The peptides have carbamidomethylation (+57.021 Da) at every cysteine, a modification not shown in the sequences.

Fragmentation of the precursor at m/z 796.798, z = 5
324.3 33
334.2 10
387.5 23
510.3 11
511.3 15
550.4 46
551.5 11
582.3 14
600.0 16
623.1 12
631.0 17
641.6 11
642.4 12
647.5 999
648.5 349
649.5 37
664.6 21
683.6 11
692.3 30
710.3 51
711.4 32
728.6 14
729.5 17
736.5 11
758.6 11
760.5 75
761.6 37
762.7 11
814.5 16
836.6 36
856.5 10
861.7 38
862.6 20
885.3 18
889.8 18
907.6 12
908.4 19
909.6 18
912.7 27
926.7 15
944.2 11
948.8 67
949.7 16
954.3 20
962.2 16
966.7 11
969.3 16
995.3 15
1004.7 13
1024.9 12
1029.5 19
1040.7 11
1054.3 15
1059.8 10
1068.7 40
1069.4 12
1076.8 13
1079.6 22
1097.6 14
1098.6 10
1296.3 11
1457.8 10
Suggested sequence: no confident match
Observed mass: 3978.954 Da

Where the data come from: Species of origin: Ovis aries. Proteolytic enzyme: trypsin. Analysis was carried out on LTQ Orbitrap Velos. MS2 resolution: low (0.5 m/z tolerance).